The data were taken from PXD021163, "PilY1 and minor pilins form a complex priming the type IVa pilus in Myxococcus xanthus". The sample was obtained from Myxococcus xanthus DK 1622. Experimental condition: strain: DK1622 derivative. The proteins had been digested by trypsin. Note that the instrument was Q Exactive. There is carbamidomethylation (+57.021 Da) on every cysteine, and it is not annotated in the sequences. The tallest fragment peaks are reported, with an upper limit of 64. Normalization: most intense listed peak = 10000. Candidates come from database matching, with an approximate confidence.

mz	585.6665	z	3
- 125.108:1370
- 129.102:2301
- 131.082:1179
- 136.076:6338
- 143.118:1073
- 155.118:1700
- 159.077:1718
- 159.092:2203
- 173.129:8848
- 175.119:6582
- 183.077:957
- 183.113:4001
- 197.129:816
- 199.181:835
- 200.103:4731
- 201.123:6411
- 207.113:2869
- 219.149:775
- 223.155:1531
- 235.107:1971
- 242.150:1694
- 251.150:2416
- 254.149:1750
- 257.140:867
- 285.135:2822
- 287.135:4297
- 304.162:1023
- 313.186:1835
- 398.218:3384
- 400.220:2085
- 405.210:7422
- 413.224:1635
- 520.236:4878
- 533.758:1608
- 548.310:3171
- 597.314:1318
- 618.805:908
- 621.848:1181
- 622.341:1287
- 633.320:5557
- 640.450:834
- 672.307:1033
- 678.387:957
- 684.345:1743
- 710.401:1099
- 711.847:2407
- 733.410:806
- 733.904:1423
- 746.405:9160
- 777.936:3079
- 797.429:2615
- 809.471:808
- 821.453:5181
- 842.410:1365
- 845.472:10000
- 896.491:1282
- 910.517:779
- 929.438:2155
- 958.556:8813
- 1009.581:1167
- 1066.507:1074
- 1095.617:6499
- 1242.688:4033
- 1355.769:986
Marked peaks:
175.119	y1 +R
304.162	y2 +E
405.210	y3 +T
520.236	y4 +D
633.320	y5 +L
746.405	y6 +L
845.472	y7 +V
958.556	y8 +L
1095.617	y9 +H
548.310	y9²⁺
1242.688	y10 +F
621.848	y10²⁺
1355.769	y11 +L
678.387	y11²⁺
777.936	y13²⁺ +AQ
821.453	y14²⁺ +S
201.123	b2 +LS
400.220	b4 +AQ
797.429	b7 +LFH
910.517	b8 +L
1009.581	b9 +V
287.135	y2-NH3
733.410	y12-H2O²⁺
733.904	y12-NH3²⁺
183.113	b2-H2O
254.149	b3-H2O
173.129	a2
131.082	int SA-CO
159.077	int SA
200.103	int AQ
223.155	int HL-CO
242.150	int QL
251.150	int HL
257.140	int FH-CO
285.135	int FH
313.186	int AQL
398.218	int LFH
Best candidate: LSAQLFHLVLLDTER [99%]
Molecular formula: C80H131N21O23 | Precursor error: +2.8 ppm | Bond coverage: 13 of 14 | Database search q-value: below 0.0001 | Protein: Sigma-54 dependent transcriptional regulator, Fis family (MXAN_1345, Q1DCM1) | Position in protein: 24-38 | Measured neutral mass: 1753.978 Da | Residues the ladder does not order: A3-Q4
Probably mixed in: YAESLAGLIWGLHSGLSGDTHR (4+, m/z 585.80): b2 235.107, y3 413.224, y6 672.307, y8 842.410, y9 929.438, y10 1066.507